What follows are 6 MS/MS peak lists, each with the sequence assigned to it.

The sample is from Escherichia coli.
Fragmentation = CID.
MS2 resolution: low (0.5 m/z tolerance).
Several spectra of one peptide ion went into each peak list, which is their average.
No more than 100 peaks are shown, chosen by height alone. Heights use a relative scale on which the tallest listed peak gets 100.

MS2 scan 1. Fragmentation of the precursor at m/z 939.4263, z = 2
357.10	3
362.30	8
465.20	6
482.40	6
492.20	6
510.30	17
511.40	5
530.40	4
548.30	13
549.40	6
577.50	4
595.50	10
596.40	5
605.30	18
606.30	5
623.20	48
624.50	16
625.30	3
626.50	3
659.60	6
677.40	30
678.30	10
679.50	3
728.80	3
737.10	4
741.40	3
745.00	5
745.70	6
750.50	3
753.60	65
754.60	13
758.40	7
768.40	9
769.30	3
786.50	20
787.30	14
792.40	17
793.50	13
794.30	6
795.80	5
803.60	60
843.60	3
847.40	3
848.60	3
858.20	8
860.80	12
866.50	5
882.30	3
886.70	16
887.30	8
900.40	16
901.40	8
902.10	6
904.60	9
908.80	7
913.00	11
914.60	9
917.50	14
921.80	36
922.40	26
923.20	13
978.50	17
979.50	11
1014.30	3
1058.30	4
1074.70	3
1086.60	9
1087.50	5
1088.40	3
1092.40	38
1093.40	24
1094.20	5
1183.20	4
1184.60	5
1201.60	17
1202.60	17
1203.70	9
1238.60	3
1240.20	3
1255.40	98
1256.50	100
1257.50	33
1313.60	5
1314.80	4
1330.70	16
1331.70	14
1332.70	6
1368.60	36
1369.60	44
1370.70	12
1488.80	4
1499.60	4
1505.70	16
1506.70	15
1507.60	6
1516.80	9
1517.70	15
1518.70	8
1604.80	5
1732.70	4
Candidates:
1. GTDVHIYNWDEWSQK | very high
Modifications: none
Share of listed intensity explained: 51%
Protein match: L-threonine 3-dehydrogenase (tdh, P07913)
Order not fixed by the main ion series: G1-T2, S13-K15
Annotation:
- 362.30: y3
- 482.40: a5
- 492.20: b5-H2O
- 510.30: b5
- 511.40: b5 iso1
- 530.40: y4-H2O
- 548.30: y4
- 549.40: y4 iso1
- 595.50: a6
- 605.30: b6-H2O
- 606.30: b6-H2O iso1
- 623.20: b6
- 677.40: y5
- 678.30: y5 iso1
- 753.60: y11(2+)
- 758.40: a7
- 768.40: b7-H2O
- 769.30: b7-H2O iso1
- 786.50: b7
- 792.40: y6
- 860.80: y13(2+)
- 900.40: b8
- 901.40: b8 iso1
- 978.50: y7
- 979.50: y7 iso1
- 1086.60: b9
- 1087.50: b9 iso1
- 1092.40: y8
- 1093.40: y8 iso1
- 1184.60: b10-NH3
- 1201.60: b10
- 1238.60: y9-NH3
- 1255.40: y9
- 1313.60: b11-NH3
- 1330.70: b11
- 1331.70: b11 iso1
- 1368.60: y10
- 1499.60: b12-NH3
- 1505.70: y11
- 1506.70: y11 iso1
- 1516.80: b12
- 1604.80: y12

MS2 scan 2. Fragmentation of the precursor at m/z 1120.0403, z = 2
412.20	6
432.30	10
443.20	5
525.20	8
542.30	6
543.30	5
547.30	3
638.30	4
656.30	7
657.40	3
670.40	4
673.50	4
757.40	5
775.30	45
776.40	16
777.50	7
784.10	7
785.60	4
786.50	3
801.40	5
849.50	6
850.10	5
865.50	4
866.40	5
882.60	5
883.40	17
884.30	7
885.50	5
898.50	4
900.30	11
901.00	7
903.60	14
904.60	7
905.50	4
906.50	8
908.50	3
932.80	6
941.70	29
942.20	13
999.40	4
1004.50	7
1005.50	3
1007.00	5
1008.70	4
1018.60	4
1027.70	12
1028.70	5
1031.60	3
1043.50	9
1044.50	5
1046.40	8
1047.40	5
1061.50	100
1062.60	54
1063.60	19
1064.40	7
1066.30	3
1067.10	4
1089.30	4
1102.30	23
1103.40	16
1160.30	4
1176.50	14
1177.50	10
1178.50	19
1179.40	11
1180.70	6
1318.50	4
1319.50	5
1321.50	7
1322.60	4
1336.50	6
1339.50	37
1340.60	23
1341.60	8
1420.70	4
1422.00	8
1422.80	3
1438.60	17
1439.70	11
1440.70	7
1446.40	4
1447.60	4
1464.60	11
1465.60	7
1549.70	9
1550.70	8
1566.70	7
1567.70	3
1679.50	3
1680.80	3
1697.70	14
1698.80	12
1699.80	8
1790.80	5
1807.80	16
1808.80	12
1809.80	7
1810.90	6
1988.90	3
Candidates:
1. NAGDAIMQVYDGTKPMDVVSK | very high
Modifications: none
Share of listed intensity explained: 70%
Protein match: 3'(2'),5'-bisphosphate nucleotidase CysQ (cysQ, P22255)
Order not fixed by the main ion series: N1-A2, G3-D4, A5-I6, P15-M16, V18-K21
Annotation:
- 412.20: b5-NH3
- 432.30: y4
- 525.20: b6-NH3
- 542.30: b6
- 547.30: y5
- 656.30: b7-NH3
- 657.40: b7-NH3 iso1
- 670.40: y12(2+)
- 757.40: y7-H2O
- 775.30: y7
- 776.40: y7 iso1
- 801.40: b8
- 849.50: y15(2+)
- 883.40: b9-NH3
- 884.30: b9-NH3 iso1
- 900.30: b9
- 903.60: y8
- 904.60: y8 iso1
- 941.70: y17(2+)
- 1004.50: y9
- 1005.50: y9 iso1
- 1027.70: y19(2+)
- 1043.50: y10-H2O
- 1046.40: b10-NH3
- 1047.40: b10-NH3 iso1
- 1061.50: y10
- 1062.60: y10 iso1
- 1176.50: y11
- 1177.50: y11 iso1
- 1178.50: b11
- 1179.40: b11 iso1
- 1318.50: b13-H2O
- 1319.50: b13-NH3
- 1321.50: y12-H2O
- 1336.50: b13
- 1339.50: y12
- 1340.60: y12 iso1
- 1420.70: y13-H2O
- 1438.60: y13
- 1439.70: y13 iso1
- 1464.60: b14
- 1465.60: b14 iso1
- 1549.70: y14-NH3
- 1550.70: y14-NH3 iso1
- 1566.70: y14
- 1567.70: y14 iso1
- 1680.80: y15-NH3
- 1697.70: y15
- 1698.80: y15 iso1
- 1807.80: b17
- 1808.80: b17 iso1
- 1988.90: b19-NH3

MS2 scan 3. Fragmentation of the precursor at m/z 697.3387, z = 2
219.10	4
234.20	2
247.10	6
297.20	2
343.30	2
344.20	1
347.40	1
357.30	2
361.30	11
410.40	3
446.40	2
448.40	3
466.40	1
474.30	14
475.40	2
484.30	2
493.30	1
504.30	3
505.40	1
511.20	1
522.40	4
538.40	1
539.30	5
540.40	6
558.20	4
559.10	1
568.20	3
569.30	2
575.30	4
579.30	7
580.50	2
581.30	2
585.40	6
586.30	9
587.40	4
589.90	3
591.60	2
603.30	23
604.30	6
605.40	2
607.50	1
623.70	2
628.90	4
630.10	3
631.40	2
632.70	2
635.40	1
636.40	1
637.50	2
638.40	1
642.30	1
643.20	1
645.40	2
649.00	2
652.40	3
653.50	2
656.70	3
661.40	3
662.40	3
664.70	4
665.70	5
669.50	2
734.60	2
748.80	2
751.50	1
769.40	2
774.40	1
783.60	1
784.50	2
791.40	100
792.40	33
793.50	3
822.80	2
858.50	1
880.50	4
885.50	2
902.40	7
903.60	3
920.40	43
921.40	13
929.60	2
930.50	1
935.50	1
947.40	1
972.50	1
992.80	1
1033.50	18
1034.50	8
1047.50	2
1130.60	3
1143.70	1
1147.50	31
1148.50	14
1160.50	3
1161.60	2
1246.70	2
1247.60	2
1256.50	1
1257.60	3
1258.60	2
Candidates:
1. M(+15.99)VNLEPDMTISK | very high
Modifications: oxidation on M1
Share of listed intensity explained: 71%
Protein match: Penicillin-binding protein 1B (mrcB, P02919)
Order not fixed by the main ion series: M1-V2, P6-D7
Annotation:
- 219.10: a2
- 247.10: b2
- 361.30: b3
- 448.40: y4
- 474.30: b4
- 475.40: b4 iso1
- 575.30: a5
- 579.30: y5
- 585.40: b5-H2O
- 586.30: b5-NH3
- 587.40: b5-NH3 iso1
- 603.30: b5
- 604.30: b5 iso1
- 791.40: y7
- 792.40: y7 iso1
- 902.40: y8-H2O
- 903.60: y8-H2O iso1
- 920.40: y8
- 921.40: y8 iso1
- 1033.50: y9
- 1034.50: y9 iso1
- 1047.50: b9
- 1130.60: y10-NH3
- 1147.50: y10
- 1148.50: y10 iso1
- 1160.50: b10
- 1161.60: b10 iso1
- 1247.60: b11

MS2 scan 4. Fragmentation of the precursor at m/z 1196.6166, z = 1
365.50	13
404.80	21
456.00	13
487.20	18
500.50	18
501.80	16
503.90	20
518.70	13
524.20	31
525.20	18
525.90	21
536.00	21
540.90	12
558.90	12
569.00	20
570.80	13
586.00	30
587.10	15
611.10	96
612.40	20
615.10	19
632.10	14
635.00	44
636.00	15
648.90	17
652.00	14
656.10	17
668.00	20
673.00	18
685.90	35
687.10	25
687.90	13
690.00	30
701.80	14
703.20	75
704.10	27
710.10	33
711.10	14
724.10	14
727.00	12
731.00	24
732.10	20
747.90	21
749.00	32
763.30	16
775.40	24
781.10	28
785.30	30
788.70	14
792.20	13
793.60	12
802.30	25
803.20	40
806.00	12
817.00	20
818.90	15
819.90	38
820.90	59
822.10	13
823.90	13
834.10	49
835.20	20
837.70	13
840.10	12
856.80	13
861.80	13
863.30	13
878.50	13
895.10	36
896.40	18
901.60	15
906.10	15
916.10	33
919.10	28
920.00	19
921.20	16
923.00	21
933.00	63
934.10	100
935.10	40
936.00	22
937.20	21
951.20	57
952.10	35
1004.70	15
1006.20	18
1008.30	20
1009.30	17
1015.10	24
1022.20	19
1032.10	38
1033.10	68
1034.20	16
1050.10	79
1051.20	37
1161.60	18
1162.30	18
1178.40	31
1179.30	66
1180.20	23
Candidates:
1. GMINAVSFMVK | very high
Modifications: none
Share of listed intensity explained: 23%
Protein match: Large ribosomal subunit protein uL30 (rpmD, P0AG51)
Order not fixed by the main ion series: G1-M2, N4-A5, F8-M9
Annotation:
- 524.20: y4
- 586.00: b6
- 587.10: b6 iso1
- 611.10: y5
- 673.00: b7
- 710.10: y6
- 711.10: y6 iso1
- 792.20: a8
- 895.10: y8
- 951.20: b9
- 952.10: b9 iso1
- 1008.30: y9
- 1032.10: b10-H2O
- 1050.10: b10
- 1051.20: b10 iso1
- 1178.40: precursor-H2O

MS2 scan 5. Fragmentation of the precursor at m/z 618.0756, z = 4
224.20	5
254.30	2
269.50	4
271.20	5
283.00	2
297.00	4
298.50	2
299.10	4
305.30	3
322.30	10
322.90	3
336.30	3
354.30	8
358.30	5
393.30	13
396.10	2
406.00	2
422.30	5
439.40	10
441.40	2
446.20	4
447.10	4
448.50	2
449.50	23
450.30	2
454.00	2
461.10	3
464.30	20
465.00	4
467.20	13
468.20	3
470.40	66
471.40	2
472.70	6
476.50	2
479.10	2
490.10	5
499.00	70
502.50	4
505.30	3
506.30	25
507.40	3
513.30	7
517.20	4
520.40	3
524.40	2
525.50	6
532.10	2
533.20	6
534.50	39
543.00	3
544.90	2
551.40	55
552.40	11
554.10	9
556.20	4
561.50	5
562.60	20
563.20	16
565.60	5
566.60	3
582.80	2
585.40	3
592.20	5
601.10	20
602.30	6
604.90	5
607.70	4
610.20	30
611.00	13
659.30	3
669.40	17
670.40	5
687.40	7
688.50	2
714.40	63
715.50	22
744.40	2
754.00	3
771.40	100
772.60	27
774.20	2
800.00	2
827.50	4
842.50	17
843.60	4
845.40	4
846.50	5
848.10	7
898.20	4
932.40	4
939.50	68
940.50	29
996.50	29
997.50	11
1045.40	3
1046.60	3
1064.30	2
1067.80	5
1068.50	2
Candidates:
1. M(+15.99)STEIKTQVVVLGAGPAGYSAAFR | very high
Modifications: oxidation on M1
Share of listed intensity explained: 61%
Protein match: Dihydrolipoyl dehydrogenase (lpdA, P0A9P0)
Order not fixed by the main ion series: M1-L12, F23-R24
Annotation:
- 322.30: y2
- 393.30: y3
- 464.30: y4
- 470.40: y9(2+)
- 499.00: y10(2+)
- 534.50: y11(2+)
- 551.40: y5
- 552.40: y5 iso1
- 562.60: y12(2+)
- 714.40: y6
- 715.50: y6 iso1
- 771.40: y7
- 772.60: y7 iso1
- 842.50: y8
- 843.60: y8 iso1
- 939.50: y9
- 940.50: y9 iso1
- 996.50: y10
- 997.50: y10 iso1

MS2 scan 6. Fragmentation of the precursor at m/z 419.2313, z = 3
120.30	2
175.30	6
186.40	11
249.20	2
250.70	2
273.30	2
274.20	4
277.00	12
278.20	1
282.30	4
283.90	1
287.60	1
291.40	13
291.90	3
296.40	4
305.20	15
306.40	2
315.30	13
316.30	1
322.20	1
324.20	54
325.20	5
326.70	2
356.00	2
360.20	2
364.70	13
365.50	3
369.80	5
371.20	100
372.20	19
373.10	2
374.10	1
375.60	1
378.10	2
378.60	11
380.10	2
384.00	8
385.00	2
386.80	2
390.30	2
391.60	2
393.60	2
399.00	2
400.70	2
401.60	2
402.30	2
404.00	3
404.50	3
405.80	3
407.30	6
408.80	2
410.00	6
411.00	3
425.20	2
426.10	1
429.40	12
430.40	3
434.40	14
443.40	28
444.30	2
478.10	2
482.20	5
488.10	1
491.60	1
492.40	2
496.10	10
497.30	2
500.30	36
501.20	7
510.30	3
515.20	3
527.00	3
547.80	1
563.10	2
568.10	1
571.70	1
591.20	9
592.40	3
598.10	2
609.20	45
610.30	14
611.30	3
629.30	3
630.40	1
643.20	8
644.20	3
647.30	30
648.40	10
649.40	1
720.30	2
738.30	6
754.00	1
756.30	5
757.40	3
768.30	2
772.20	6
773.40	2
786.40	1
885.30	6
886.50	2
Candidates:
1. IAHSTVFEPVR | very high
Modifications: none
Share of listed intensity explained: 65%
Protein match: Dipeptide-binding protein (dppA, P23847)
Order not fixed by the main ion series: I1-T5, V10-R11
Annotation:
- 186.40: y3(2+)
- 274.20: y2
- 305.20: b6(2+)
- 315.30: y5-H2O(2+)
- 324.20: y5(2+)
- 364.70: y6-H2O(2+)
- 371.20: y3
- 372.20: y3 iso1
- 378.60: b7(2+)
- 434.40: b8-H2O(2+)
- 443.40: b8(2+)
- 500.30: y4
- 501.20: y4 iso1
- 510.30: b5
- 591.20: b6-H2O
- 609.20: b6
- 610.30: b6 iso1
- 647.30: y5
- 648.40: y5 iso1
- 756.30: b7
- 757.40: b7 iso1
- 885.30: b8